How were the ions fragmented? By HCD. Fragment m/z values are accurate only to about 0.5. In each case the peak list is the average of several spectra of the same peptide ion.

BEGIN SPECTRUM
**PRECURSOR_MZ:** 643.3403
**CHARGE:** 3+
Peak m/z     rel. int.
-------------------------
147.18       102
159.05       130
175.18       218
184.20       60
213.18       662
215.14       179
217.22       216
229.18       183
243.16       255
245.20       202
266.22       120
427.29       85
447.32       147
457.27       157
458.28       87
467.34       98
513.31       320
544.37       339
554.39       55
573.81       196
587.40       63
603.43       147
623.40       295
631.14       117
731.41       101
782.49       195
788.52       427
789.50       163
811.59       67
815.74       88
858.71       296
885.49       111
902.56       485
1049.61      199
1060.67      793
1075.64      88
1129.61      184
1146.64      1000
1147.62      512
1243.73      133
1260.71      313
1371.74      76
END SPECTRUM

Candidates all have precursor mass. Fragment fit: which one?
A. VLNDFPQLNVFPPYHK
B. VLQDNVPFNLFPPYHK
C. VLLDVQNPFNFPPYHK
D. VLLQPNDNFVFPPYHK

VLLDVQNPFNFPPYHK (C). Number of matched b and y ions: 6 for A, 6 for B, 13 for C and 6 for D.

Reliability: 0.99
Identified fragments:
147.18: y1
213.18: b2
266.22: y2-H2O
447.32: y3
544.37: y4
573.81: y9(2+)
623.40: y5-H2O
631.14: y10(2+)
782.49: b7
788.52: y6
789.50: y6 isotope
858.71: y14(2+)
885.49: y7-NH3
902.56: y7
1049.61: y8
1129.61: y9-NH3
1146.64: y9
1147.62: y9 isotope
1260.71: y10
1371.74: y11-NH3